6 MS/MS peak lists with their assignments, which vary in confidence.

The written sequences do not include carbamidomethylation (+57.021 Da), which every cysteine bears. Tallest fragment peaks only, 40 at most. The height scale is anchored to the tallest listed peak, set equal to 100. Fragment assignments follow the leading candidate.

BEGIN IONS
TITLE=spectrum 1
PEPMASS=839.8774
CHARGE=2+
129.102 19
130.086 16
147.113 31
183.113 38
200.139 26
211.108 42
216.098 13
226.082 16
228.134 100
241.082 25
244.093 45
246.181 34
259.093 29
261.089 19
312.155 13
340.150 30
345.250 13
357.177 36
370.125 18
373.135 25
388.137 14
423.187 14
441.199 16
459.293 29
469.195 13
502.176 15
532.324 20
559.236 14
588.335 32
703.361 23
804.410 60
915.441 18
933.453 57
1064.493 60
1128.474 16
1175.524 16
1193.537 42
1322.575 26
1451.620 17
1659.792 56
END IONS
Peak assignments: 228.134 b2 | 804.410 y7 | 1064.493 y9 | 933.453 y8 | 244.093 internal NE | 211.108 b2-NH3 | 1193.537 y10 | 357.177 b3 | 246.181 y2 | 588.335 y5 | 147.113 y1 | 340.150 b3-NH3 | 459.293 y4 | 259.093 internal EE | 200.139 a2 | 1322.575 y11 | 373.135 internal NEE | 241.082 internal EE-H2O | 703.361 y6 | 129.102 y1-H2O | 261.089 internal EM | 370.125 internal EEE-H2O | 915.441 y8-H2O | 1451.620 y12 | 1175.524 y10-H2O | 226.082 internal NE-H2O | 130.086 y1-NH3 | 502.176 internal NEEE | 388.137 internal EEE | 345.250 y3 | 469.195 b4-NH3 | 216.098 internal NE-CO
Best hit: LNEEEMETDENVVK, 99%
Chemical formula: C68H111N17O30S
Monoisotopic mass: 1677.7403 Da

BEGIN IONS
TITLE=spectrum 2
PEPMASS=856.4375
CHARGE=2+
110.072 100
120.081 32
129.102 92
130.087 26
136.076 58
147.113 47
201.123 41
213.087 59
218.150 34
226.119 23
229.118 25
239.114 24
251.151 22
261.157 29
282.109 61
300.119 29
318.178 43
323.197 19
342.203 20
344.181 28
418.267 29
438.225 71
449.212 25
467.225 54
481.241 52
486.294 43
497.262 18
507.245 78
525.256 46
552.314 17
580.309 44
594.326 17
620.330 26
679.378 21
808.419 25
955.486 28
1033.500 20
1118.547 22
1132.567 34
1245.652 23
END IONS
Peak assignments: 110.072 H immonium | 129.102 y1-H2O | 136.076 Y immonium | 467.225 b4 | 481.241 y4 | 147.113 y1 | 580.309 b5 | 318.178 y3 | 201.123 a2 | 1132.567 y9 | 120.081 F immonium | 261.157 y2 | 955.486 b8 | 130.087 y1-NH3 | 229.118 b2 | 449.212 b4-H2O | 808.419 b7 | 239.114 internal TH | 1245.652 y10 | 1118.547 b9 | 251.151 internal HL | 679.378 b6 | 1033.500 y8 | 342.203 internal LVE | 552.314 a5 | 594.326 y5
Best hit: DLTHLVEFYLYGNK, 99%
Chemical formula: C81H118N18O23
Monoisotopic mass: 1710.8617 Da

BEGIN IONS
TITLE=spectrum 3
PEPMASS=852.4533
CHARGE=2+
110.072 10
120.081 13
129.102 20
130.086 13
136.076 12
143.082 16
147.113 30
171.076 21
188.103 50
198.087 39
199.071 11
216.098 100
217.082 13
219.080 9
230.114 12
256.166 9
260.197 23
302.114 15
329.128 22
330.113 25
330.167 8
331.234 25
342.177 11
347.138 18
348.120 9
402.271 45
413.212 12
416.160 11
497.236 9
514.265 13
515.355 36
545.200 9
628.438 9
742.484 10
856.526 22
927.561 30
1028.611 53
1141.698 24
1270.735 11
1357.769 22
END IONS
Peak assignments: 216.098 b2 | 1028.611 y10 | 188.103 a2 | 402.271 y4 | 198.087 b2-H2O | 515.355 y5 | 927.561 y9 | 147.113 y1 | 331.234 y3 | 330.113 b3-NH3 | 1141.698 y11 | 260.197 y2 | 856.526 y8 | 329.128 b3-H2O | 1357.769 y13 | 129.102 y1-H2O | 347.138 b3 | 143.082 internal AA | 130.086 y1-NH3 | 217.082 internal SE | 413.212 internal ANNI | 199.071 b2-NH3 | 342.177 internal NNI | 416.160 b4-H2O | 1270.735 y12 | 742.484 y7 | 545.200 b5-H2O | 348.120 internal MSE | 256.166 internal LAA | 628.438 y6 | 219.080 internal MS | 330.167 internal SEL
Best hit: NTMSELTANNILAALK, 99%
Chemical formula: C72H126N20O25S
Monoisotopic mass: 1702.8924 Da

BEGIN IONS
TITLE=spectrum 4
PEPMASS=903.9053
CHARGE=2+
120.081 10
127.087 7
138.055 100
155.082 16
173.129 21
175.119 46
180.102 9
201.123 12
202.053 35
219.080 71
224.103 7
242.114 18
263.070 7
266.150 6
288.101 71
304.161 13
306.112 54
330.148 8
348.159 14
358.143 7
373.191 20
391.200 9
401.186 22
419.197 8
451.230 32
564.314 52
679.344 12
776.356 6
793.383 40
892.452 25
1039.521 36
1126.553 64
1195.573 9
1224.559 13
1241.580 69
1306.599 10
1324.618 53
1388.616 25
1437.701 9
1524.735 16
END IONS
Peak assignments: 1241.580 b12 | 1324.618 b13-CH4SO | 175.119 y1 | 1388.616 b13 | 401.186 y3-H2O | 120.081 F immonium | 419.197 y3
Best hit: GMDVSFSGILSFM[+15.9949]EDR, 35%; alternatively GM[+15.9949]DVSFSGILSFMEDR, 10%; alternatively MSQCEPIWVGRCGAR, 5%

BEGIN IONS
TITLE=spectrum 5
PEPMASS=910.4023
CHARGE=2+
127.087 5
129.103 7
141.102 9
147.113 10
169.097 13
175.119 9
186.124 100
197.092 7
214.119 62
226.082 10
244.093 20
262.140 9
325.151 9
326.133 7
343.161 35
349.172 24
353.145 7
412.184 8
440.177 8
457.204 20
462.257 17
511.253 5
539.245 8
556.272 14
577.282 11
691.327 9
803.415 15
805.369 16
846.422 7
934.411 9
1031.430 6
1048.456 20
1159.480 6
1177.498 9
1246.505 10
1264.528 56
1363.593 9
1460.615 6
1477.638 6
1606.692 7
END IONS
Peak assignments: 186.124 a2 | 214.119 b2 | 1264.528 y11 | 343.161 b3 | 349.172 y3 | 244.093 internal EN | 457.204 b4 | 1048.456 y9 | 462.257 y4 | 805.369 y7 | 556.272 b5 | 577.282 y5 | 226.082 internal EN-H2O | 147.113 y1 | 1363.593 y12 | 1177.498 y10 | 691.327 y6 | 262.140 y2 | 325.151 b3-H2O | 934.411 y8 | 539.245 b5-NH3 | 440.177 b4-NH3 | 326.133 b3-NH3 | 1606.692 y14 | 129.103 y1-H2O | 197.092 b2-NH3 | 1031.430 y9-NH3 | 1477.638 y13 | 1159.480 y10-H2O | 1460.615 y13-NH3
Best hit: NVENVSENENNDLSDK, 99%
Chemical formula: C71H114N22O34
Monoisotopic mass: 1818.7868 Da

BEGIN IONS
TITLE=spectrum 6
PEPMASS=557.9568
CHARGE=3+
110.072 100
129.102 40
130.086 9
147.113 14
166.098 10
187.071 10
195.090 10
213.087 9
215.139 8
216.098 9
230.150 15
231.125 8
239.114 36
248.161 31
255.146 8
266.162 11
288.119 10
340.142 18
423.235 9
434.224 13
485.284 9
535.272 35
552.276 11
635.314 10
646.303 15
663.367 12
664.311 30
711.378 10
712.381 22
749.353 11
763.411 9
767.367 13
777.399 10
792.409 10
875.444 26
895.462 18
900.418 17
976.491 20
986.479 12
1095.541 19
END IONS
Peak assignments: 110.072 H immonium | 129.102 y1-H2O | 239.114 internal HT | 535.272 y5 | 248.161 y2 | 664.311 y6 | 895.462 b8 | 230.150 y2-H2O | 646.303 y6-H2O | 147.113 y1 | 434.224 y4 | 266.162 b2 | 552.276 parent-NH3³⁺ | 187.071 internal GE | 777.399 y7 | 288.119 internal ETG | 216.098 internal TN | 423.235 internal HTLA | 763.411 b7-H2O | 130.086 y1-NH3 | 215.139 internal TL
Best hit: KHTLAETNIETGETK, 99%
Chemical formula: C70H118N20O27
Monoisotopic mass: 1670.8475 Da

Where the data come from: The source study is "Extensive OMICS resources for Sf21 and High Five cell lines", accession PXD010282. Organisms in this study: Spodoptera frugiperda and Trichoplusia ni. Proteins were subjected to digestion with trypsin. Where isotope peaks gave a fragment's charge, it was converted to its singly charged m/z.